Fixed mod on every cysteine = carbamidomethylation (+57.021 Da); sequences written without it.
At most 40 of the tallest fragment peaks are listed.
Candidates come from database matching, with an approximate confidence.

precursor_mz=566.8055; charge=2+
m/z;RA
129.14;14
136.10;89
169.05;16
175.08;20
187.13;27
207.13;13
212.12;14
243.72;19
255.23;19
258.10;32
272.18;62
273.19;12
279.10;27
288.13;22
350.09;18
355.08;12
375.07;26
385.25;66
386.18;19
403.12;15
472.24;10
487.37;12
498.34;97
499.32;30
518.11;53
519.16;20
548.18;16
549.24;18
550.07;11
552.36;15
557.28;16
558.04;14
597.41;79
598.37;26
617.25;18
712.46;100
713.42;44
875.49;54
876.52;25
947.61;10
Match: EGAYDVILPR, high
Chemical formula: C51H81N13O16
Calculated mass: 1131.5924 Da
Matched intensity: 75%
Cleavages seen: 8 of 9
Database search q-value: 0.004
Measured neutral mass: 1131.596 Da
Termini: one end was not made by the enzyme
Order taken from the database: E1-G2
Assignments: {"136.10": "imm Y", "169.05": "b2-H2O", "175.08": "y1", "187.13": "b2", "255.23": "y2-NH3", "258.10": "b3", "272.18": "y2", "385.25": "y3", "386.18": "y3 iso1", "403.12": "b4-H2O", "498.34": "y4", "499.32": "y4 iso1", "518.11": "b5-H2O", "519.16": "b5-H2O iso1", "597.41": "y5", "598.37": "y5 iso1", "617.25": "b6-H2O", "712.46": "y6", "713.42": "y6 iso1", "875.49": "y7", "876.52": "y7 iso1"}

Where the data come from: The sample under study is from Sus scrofa domesticus. The study asks which proteins in seminal plasma extracellular vesicles relate to sperm motility in boars. Eight Duroc boars were split into high and low sperm motility groups (four each), and vesicle proteomes were compared by label-free LC-MS/MS alongside whole-transcriptome sequencing. Experimental condition: strain: Duroc; material: seminal plasma extracellular vesicles; method: nano-LC C18, Orbitrap Fusion Lumos, positive mode, data-dependent acquisition. Enzymatic digestion was performed using trypsin. Ion dissociation was performed by HCD. Fragments were measured at unit resolution, so match them within 0.5 m/z.